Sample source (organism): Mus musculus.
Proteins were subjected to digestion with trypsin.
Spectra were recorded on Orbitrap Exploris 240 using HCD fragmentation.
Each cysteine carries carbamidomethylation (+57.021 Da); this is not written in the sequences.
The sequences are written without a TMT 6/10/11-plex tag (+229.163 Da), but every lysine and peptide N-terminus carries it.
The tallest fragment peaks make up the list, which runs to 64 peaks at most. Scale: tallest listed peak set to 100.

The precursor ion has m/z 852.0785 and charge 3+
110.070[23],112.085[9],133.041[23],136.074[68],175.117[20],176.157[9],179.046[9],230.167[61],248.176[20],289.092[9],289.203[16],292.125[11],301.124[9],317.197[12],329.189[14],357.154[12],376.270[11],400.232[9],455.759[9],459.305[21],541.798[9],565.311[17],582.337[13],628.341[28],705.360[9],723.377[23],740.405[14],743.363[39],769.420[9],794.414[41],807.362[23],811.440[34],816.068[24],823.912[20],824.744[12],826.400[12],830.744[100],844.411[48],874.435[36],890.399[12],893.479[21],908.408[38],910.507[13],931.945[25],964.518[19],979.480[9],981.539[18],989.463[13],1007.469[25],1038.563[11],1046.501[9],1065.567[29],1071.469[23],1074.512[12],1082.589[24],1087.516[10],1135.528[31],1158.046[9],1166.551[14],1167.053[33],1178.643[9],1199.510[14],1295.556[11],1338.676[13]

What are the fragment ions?
  175.12 y1
  329.19 y3
  582.34 y5
  740.41 y7
  811.44 y8
  910.51 y9
  455.76 y9^2
  981.54 y10
  1082.59 y11
  541.80 y11^2
  823.91 y15^2
  874.44 y16^2
  931.95 y17^2
  989.46 y18^2
  317.20 b1
  807.36 b5
  908.41 b6
  1071.47 b7
  565.31 y5-17
  723.38 y7-17
  794.41 y8-17
  893.48 y9-17
  964.52 y10-17
  1065.57 y11-17
  1178.64 y12-17
  1338.68 y13-17
  400.23 b2-64
  628.34 b4-64
  743.36 b5-64
  844.41 b6-64
  890.40 b6-18
  1007.47 b7-64
  1135.53 b8-64
  1295.56 b9-64
  289.20 a1
  830.74 prec-64^3
  289.09 internal-QC
  292.13 internal-YQ
  112.09 imm(R-17)
  133.04 imm(C(cam))
  136.07 imm(Y)
  230.17 cleaved tag

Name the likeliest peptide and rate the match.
{"SM[Oxidation]IDDTYQCLTAVAGTPRGPR": 0.99}